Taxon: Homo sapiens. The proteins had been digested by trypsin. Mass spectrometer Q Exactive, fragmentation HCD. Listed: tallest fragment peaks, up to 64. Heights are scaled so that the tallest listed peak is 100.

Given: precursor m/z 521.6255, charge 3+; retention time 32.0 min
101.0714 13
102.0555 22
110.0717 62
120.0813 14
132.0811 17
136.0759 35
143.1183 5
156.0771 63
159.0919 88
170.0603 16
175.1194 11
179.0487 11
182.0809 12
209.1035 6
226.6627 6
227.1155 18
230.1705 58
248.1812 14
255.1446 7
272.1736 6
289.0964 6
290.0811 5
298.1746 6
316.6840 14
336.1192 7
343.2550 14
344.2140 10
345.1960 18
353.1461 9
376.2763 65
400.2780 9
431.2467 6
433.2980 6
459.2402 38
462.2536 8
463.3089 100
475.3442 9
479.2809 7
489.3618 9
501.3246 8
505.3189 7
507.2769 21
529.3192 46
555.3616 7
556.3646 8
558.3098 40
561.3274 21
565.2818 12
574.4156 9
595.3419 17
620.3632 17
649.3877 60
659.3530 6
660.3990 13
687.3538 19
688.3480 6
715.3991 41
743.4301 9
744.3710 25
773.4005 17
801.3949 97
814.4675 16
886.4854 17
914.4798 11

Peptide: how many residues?
Length: 10 residues.

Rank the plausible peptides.
(tmt)-DNVEGGIWSK(tmt)
Estimated confidence: 99%
Could also be: none

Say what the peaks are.
102.0555: imm E, 159.0919: imm W, 230.1705: whole tag, 316.6840: y3-NH3++, 345.1960: b1, 376.2763: y1, 431.2467: a2, 459.2402: b2, 463.3089: y2, 558.3098: b3, 649.3877: y3, 659.3530: a4, 687.3538: b4, 744.3710: b5, 773.4005: a6, 801.3949: b6, 886.4854: a7, 914.4798: b7

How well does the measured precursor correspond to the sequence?
The calculated value is m/z 521.6241, and the resulting error is +2.6 ppm.

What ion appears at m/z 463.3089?
The peak at m/z 463.3089 is the ion y2, which here means the last 2 residues (SK), charge 1+.

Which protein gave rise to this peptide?
Target of Nesh-SH3 (ABI3BP, Q7Z7G0), residues 196 to 205.